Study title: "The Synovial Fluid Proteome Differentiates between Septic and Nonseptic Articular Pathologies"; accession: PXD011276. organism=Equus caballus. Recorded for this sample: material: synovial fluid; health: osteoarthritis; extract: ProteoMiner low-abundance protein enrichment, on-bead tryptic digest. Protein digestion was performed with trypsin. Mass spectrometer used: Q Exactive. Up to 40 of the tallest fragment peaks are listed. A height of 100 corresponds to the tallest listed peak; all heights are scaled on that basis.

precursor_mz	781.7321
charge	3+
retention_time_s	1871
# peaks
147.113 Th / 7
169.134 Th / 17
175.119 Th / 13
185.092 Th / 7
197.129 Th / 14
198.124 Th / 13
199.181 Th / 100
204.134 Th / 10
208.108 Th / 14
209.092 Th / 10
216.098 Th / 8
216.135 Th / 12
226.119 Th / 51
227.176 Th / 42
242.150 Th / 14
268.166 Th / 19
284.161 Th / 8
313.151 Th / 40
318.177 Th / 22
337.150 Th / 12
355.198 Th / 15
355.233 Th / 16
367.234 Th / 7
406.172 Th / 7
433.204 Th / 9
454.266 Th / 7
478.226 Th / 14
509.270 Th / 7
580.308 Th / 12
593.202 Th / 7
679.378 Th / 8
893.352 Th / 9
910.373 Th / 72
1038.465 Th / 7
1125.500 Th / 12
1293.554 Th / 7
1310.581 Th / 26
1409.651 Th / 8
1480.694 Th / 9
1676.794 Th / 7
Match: IIQPQSPVAVGQSKPGC(+57.02)YDNGK [near certain]
Modifications: carbamidomethylation on C17; Calculated mass: 2342.1689 Da; Precursor mass error: +2.4 ppm; Protein: Fibronectin (FN1, Q28377); Residues: 36-57; Observed mass: 2342.174 Da; Peptide ends: one end was not made by the enzyme; Residues whose order the peaks leave open: P4-S6, P7-V8, G11-Q12, P15-Y18
Peak annotations: a(2)+ 199.181, y(8)+ 910.373, int(QP) 226.119, b(2)+ 227.176, int(PQS) 313.151, y(12)+ 1310.581, y(3)+ 318.177, int(PVA) 268.166, int(PV-CO) 169.134, b(3)+ 355.233, int(SPVA) 355.198, int(PV) 197.129, int(IQ) 242.150, int(QP-CO) 198.124, int(SK) 216.135, y(10)+ 1125.500, int(PQSPVA) 580.308, y(2)+ 204.134, y(4)+ 433.204, y(8)-NH3+ 893.352, y(14)+ 1480.694, int(SPV) 284.161, int(QS) 216.098, y(13)+ 1409.651, int(PGC(+57.02)YD) 593.202, int(SP) 185.092, y(16)+ 1676.794, y(9)+ 1038.465, y(12)-NH3+ 1293.554, int(PVAV) 367.234, int(PQSPV) 509.270, y(1)+ 147.113